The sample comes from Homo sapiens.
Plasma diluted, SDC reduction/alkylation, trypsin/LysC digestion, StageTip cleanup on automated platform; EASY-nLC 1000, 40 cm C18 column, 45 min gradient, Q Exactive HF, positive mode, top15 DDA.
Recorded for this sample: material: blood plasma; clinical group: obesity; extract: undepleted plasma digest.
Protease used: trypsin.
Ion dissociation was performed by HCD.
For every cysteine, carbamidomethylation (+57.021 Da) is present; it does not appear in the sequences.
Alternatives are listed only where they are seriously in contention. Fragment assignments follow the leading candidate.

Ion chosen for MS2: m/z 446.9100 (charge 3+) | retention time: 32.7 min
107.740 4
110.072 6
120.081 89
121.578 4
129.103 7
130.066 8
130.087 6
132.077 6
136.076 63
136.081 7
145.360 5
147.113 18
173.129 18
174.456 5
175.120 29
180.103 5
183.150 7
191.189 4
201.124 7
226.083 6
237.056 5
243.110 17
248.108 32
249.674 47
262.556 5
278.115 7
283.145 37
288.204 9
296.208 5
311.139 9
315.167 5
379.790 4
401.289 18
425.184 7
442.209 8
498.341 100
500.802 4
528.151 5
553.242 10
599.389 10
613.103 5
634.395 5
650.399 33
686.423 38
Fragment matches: 175.120: y(1) | 288.204: y(2) | 401.289: y(3) | 498.341: y(4) | 249.674: y(4)^2 | 599.389: y(5) | 686.423: y(6) | 311.139: b(2) | 425.184: b(3) | 553.242: b(4) | 283.145: a(2) | 243.110: NQ internal | 278.115: YN internal | 315.167: QVS internal | 120.081: immonium F | 136.076: immonium Y
Ranked matches: {"FYNQVSTPLLR as its M+1 isotope": "medium, 80%", "FYNQ[Deamidated]VSTPLLR": "very low, 5%"}
Protein's organism: Homo sapiens